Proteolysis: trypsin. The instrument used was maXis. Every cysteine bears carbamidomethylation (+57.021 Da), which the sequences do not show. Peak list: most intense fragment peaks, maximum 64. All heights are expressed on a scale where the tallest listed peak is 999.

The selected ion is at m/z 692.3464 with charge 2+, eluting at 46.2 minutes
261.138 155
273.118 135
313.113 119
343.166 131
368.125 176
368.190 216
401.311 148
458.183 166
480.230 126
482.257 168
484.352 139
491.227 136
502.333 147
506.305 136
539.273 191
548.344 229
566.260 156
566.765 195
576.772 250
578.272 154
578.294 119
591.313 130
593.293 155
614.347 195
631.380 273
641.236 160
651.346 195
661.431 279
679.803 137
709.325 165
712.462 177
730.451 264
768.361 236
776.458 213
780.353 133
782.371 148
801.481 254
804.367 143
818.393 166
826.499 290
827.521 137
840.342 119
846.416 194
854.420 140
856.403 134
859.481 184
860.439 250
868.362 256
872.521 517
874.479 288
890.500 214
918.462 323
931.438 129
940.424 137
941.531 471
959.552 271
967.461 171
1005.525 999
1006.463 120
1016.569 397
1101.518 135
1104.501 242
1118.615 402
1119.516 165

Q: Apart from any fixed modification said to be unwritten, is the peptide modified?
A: Yes. Modification list: oxidation on M1.

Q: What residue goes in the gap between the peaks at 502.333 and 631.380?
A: The observed gap, 129.047, agrees with the residue mass of glutamate (E), 129.043.

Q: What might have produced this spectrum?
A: M[Oxidation]GYGSAAVELLTR 99%

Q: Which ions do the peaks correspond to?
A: 502.333: y(4), 631.380: y(5), 730.451: y(6), 801.481: y(7), 872.521: y(8), 959.552: y(9), 1016.569: y(10), 368.125: b(3), 614.347: y(5)-NH3, 941.531: y(9)-H2O

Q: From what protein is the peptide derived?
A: RNA cytidine acetyltransferase 1 (At1g10490, Q9XIK4), residues 628 to 640 (shared; other genes: 6).